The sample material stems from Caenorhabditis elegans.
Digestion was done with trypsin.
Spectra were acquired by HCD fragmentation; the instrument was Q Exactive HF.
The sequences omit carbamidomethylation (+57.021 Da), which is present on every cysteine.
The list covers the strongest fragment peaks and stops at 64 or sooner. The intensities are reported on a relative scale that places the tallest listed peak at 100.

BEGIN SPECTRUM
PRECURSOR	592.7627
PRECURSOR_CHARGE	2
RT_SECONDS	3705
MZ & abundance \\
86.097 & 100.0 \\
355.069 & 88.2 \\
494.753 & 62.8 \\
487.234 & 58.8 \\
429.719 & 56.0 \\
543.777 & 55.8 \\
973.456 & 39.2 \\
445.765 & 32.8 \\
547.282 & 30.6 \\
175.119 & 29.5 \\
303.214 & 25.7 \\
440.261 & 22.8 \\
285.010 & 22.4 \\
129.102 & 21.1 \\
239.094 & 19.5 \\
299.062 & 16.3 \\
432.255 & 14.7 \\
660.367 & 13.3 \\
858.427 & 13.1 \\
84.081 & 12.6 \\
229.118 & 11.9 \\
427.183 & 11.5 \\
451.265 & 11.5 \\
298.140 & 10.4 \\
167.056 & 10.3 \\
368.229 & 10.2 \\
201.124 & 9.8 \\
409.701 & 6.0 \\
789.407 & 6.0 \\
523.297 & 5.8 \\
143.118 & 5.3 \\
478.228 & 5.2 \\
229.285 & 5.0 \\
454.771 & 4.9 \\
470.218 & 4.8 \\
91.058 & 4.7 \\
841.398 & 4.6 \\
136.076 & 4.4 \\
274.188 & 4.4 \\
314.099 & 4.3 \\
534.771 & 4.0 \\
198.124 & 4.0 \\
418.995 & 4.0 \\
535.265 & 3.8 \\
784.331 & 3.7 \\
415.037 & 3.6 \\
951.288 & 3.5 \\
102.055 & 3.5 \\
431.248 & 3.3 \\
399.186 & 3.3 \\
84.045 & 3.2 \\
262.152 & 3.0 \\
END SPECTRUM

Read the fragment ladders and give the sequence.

At charge 2+, a precursor m/z of 592.7627 gives a neutral mass of 1183.511 Da.

In the y series, reading runs from the C-terminus and begins at water plus a proton (19.018):
y1 175.119: +156.101 = R
y2 303.214: +128.095 = K
y3 432.255: +129.041 = E
y4 547.282: +115.027 = D
y5 660.367: +113.085 = L/I
y6 789.407: +129.040 = E
MH+ minus the last y ion: 395.11 = an unassigned stretch

What the steps support is [395.11]ELDEKR; they leave the rest open. L is written for L/I.

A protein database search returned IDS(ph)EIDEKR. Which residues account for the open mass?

IDS(ph) accounts for the 395.11 gap (calc. 395.109).
Total: 1183.512 Da calculated, 1183.511 Da from the precursor.

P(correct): 99%
Peak identities: 84.045 is imm E-18; 84.081 is imm K-17; 86.097 is imm L/I; 102.055 is imm E; 175.119 is y1; 201.124 is a2; 229.118 is b2; 298.140 is b3-98; 303.214 is y2; 427.183 is b4-98; 429.719 is y7-98^2; 432.255 is y3; 487.234 is y8-98^2; 543.777 is p-98^2; 547.282 is y4; 660.367 is y5; 784.331 is b7-98; 789.407 is y6; 858.427 is y7-98; 973.456 is y8-98